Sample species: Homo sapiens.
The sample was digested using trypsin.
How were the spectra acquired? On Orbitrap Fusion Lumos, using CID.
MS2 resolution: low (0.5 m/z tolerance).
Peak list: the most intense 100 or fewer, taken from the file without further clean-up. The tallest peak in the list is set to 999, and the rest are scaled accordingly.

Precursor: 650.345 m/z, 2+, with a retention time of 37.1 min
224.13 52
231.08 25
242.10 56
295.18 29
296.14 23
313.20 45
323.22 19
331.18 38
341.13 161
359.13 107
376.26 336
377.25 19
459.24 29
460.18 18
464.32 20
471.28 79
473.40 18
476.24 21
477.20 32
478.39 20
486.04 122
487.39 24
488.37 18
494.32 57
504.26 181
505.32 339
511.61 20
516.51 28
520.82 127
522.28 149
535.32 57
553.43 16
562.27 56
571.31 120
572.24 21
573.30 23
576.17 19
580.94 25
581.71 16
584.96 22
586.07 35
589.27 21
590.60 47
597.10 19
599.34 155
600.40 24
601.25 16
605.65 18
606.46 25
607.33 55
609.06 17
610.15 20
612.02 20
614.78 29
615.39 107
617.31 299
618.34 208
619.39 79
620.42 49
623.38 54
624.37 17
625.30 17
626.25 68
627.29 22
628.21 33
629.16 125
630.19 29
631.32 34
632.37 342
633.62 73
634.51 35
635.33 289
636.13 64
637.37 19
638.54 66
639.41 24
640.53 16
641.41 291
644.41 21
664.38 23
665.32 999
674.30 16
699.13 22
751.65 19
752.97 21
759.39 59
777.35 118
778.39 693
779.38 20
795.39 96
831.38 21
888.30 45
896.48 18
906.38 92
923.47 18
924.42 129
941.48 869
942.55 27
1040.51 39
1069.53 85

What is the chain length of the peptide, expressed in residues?
9 residues.

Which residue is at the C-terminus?
Lysine, symbol K.

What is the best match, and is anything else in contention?
#1 GTTVYLC[Carbamidomethyl]EK[TMT6plex] - 99%

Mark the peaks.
{"242.10": "b3-H2O", "331.18": "a4", "341.13": "b4-H2O", "359.13": "b4", "376.26": "y1", "377.25": "y1 isotope", "471.28": "y5++", "487.39": "y2-H2O", "504.26": "b5-H2O", "505.32": "y2", "520.82": "y6++", "522.28": "b5", "571.31": "y7++", "607.33": "a6", "617.31": "b6-H2O", "635.33": "b6", "636.13": "b6 isotope", "641.41": "precursor-H2O++", "665.32": "y3", "777.35": "b7-H2O", "778.39": "y4", "779.38": "y4 isotope", "795.39": "b7", "906.38": "b8-H2O", "924.42": "b8", "941.48": "y5", "942.55": "y5 isotope", "1040.51": "y6"}

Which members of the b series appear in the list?
b4, b5, b6, b7 and b8.

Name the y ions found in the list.
y1, y2, y3, y4, y5, y6 and y7.